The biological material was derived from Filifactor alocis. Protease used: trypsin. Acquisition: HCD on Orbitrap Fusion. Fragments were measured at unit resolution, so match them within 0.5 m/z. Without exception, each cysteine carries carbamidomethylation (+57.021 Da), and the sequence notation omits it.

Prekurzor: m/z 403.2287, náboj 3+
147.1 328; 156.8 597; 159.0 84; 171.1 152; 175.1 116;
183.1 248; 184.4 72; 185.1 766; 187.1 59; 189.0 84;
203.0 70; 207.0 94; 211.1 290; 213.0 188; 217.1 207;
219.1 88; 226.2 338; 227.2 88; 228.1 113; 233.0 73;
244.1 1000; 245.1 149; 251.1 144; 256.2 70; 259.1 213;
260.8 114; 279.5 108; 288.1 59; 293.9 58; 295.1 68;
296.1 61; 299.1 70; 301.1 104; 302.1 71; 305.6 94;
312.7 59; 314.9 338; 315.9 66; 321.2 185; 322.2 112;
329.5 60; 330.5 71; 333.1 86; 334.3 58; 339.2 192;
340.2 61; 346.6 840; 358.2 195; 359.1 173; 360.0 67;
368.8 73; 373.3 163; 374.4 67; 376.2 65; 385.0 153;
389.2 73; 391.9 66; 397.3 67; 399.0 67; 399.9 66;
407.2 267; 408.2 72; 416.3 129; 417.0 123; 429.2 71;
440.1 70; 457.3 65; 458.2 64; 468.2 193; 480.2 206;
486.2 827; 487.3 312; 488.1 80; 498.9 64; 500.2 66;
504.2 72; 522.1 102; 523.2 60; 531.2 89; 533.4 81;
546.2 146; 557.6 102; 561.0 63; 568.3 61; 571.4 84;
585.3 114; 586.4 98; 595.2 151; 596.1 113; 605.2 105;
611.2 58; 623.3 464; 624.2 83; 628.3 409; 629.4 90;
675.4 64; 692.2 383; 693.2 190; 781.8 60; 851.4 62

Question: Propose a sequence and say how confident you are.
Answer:
- KPLFVTDYPK 0.99

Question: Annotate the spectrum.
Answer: y1 = 147.1; b2 = 226.2; y2 = 244.1; b3 = 339.2; y3-H2O = 389.2; y3 = 407.2; y3+i = 408.2; b4 = 486.2; b4+i = 487.3; y4-H2O = 504.2; y4 or b9-H2O^2 = 522.1; b9^2 or y9-H2O^2 = 531.2; b5 = 585.3; y5 = 623.3; y5+i = 624.2; y7-H2O = 851.4

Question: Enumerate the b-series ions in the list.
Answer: b2, b3, b4 and b5.

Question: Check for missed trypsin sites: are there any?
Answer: Missed cleavages: none.

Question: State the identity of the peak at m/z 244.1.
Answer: The identity of the m/z 244.1 peak is y2: the last 2 residues (PK), charge 1+.

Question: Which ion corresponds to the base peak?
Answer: The ion observed at m/z 244.1 is y2. It represents the last 2 residues (PK), charge 1+.